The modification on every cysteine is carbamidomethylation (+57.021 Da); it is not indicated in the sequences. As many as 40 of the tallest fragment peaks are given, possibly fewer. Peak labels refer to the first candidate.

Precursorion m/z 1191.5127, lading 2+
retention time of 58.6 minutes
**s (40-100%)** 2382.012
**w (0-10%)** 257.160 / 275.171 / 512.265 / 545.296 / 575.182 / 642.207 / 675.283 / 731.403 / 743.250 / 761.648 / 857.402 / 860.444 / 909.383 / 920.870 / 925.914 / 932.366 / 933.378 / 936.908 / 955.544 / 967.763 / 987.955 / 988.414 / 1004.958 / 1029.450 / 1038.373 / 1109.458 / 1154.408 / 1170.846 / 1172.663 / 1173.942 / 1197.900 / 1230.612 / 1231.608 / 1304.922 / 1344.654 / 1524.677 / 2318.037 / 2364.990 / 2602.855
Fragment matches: 257.160: y2-H2O; 275.171: y2; 731.403: y7; 860.444: y8; 1038.373: b8; 1230.612: y11; 1231.608: y11+i; 1344.654: y12; 2382.012: p
Candidate: M[Oxidation]YVTM[Oxidation]CGYNPSWENLSAAQK (90%)
PTMs: oxidation on M1 and oxidation on M5
Theoretical neutral mass: 2381.0126 Da
Precursor mass error: -0.8 ppm
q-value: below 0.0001
Order not fixed by the main ion series: M1-Y8, P10-W12, N14-A18, Q19-K20

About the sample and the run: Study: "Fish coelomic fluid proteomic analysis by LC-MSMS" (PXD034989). For digestion, trypsin was used. Spectrometer: timsTOF Pro.